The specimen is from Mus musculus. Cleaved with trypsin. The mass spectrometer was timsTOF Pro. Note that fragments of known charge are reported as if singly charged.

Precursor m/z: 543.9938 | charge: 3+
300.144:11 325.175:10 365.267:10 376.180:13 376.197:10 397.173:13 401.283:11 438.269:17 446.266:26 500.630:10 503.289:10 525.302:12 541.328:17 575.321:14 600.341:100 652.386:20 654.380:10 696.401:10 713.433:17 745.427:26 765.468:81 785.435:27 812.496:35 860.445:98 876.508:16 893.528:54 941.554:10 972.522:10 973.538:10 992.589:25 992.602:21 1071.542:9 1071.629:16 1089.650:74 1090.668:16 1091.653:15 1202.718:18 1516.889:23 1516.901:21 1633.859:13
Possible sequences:
1) LKGELPVQINHILR 99%
Modifications: none; Elemental formula: C74H128N22O19; Calculated monoisotopic mass: 1628.9726 Da; Intensity explained: 36%; Cleavages seen: 8 of 13; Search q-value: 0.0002
Assigned peaks: 401.283 = y_3, 438.269 = internal LPVQ, 541.328 = b_5, 652.386 = y_5, 765.468 = y_6, 876.508 = y_7-17, 893.528 = y_7, 992.602 = y_8, 1089.650 = y_9, 1202.718 = y_10, 1516.901 = y_13